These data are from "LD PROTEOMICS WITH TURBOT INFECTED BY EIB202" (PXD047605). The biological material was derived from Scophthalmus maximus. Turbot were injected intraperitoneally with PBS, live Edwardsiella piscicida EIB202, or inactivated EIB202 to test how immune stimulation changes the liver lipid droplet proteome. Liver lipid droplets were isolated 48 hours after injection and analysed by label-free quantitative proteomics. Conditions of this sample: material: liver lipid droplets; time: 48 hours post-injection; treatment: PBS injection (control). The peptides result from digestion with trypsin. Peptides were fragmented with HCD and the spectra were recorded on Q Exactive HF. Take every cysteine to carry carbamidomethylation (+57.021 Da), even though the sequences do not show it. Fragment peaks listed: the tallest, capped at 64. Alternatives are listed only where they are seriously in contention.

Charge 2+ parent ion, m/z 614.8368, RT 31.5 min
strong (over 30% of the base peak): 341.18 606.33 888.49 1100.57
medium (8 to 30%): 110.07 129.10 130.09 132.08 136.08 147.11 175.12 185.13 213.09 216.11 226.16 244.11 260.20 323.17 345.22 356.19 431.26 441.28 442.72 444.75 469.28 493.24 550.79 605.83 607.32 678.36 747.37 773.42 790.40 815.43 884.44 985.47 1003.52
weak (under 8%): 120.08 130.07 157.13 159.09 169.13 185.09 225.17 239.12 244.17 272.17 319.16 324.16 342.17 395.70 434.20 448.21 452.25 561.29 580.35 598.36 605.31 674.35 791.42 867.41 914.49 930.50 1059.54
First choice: KPDPLAFDGIR [secure]
Chemical formula: C56H89N15O16 | Theoretical neutral mass: 1227.6612 Da | Precursor mass error: -1.7 ppm | Matched intensity: 47% | Bonds covered: 7 of 10 | Observed mass: 1227.659 Da
Peak annotations: y8 at 888.49, y10 at 1100.57, b3 at 341.18, precursor-NH3++ at 606.33, y9 at 1003.52, y3 at 345.22, y8++ at 444.75, b2 at 226.16, b3-H2O at 323.17, y1 at 175.12, y6 at 678.36, internal-PD at 213.09, y10++ at 550.79, y5 at 607.32, internal-LA at 185.13, F immonium at 120.08, b3-NH3 at 324.16, internal-LA-CO at 157.13, internal-PD-CO at 185.09